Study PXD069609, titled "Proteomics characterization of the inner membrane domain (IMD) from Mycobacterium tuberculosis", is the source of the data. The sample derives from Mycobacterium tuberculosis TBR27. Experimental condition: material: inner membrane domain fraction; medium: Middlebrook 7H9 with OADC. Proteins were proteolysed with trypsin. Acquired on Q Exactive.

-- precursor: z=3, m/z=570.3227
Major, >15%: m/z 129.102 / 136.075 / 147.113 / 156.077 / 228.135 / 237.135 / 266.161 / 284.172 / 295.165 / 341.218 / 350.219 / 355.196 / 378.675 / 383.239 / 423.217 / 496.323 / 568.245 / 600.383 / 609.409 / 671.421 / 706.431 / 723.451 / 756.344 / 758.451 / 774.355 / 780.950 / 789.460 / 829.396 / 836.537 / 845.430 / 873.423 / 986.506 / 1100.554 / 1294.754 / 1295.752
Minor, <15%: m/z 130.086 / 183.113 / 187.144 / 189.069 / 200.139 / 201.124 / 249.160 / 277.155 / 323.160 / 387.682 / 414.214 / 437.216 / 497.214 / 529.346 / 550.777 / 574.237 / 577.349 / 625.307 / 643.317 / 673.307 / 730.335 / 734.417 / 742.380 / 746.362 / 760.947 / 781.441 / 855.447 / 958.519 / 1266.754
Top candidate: MGNDRVTVLNLLVHK
Chance of being right: 99%
Mods: none; Intensity explained: 70%; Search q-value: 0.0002; Source protein: Large ribosomal subunit protein uL3 (rplC, P9WH87); Protein's organism: Mycobacterium tuberculosis; Measured neutral mass: 1707.946 Da
Fragment matches:
284.172: y2
873.423: b8
266.161: y2-H2O
723.451: y6
774.355: b7
789.460: y14 2+
383.239: y3
496.323: y4
609.409: y5
845.430: a8
756.344: b7-H2O
836.537: y7
237.135: internal-VH
228.135: internal-LN
341.218: internal-LNL
378.675: b7-H2O 2+
129.102: y1-H2O
1100.554: b10
147.113: y1
986.506: b9
780.950: y14-NH3 2+
350.219: internal-LVH
706.431: y6-NH3
574.237: b5
201.124: internal-VT
130.086: y1-NH3
673.307: b6
200.139: internal-LN-CO
746.362: a7
189.069: b2
958.519: a9
387.682: b7 2+
760.947: y13 2+
550.777: b10 2+
781.441: y14-NH3 2+ 13C
183.113: internal-VT-H2O
437.216: b8 2+